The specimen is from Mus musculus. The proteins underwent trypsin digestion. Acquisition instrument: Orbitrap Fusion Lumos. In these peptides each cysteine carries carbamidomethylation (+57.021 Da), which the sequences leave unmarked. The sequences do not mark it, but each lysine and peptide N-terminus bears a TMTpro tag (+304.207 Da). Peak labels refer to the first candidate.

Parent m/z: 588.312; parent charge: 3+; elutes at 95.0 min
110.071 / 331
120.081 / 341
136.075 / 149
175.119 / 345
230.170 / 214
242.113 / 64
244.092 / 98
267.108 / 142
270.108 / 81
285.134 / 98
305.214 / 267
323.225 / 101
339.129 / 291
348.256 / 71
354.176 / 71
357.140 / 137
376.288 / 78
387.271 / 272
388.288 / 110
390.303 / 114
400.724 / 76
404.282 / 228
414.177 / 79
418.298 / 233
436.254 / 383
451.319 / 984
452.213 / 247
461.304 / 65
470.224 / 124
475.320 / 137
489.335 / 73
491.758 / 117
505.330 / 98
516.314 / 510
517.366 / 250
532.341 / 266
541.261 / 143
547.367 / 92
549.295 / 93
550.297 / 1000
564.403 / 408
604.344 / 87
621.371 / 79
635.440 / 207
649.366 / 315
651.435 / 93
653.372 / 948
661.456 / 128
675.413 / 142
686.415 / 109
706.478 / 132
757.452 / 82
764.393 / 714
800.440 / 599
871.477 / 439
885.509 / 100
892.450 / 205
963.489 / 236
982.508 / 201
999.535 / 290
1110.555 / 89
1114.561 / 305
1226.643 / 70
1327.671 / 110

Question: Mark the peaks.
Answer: 110.071 imm(H), 120.081 imm(F), 175.119 y1, 244.092 internal DQ, 267.108 internal HE, 285.134 internal FH, 305.214 cleaved tag, 387.271 y3, 400.724 y6++, 414.177 internal FHE, 436.254 b1, 491.758 y8-NH3++, 516.314 y4, 550.297 b2, 621.371 a3, 649.366 b3, 653.372 y5, 764.393 b4, 800.440 y6, 871.477 y7, 892.450 b5, 963.489 b6, 982.508 y8-NH3, 999.535 y8, 1110.555 b7, 1114.561 y9, 1327.671 y11

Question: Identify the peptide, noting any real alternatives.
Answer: MNVDQAFHELVR
ID confidence: 99%

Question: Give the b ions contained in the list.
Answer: b1, b2, b3, b4, b5, b6 and b7.

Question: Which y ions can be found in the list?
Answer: y1, y3, y4, y5, y6, y7, y8, y9 and y11.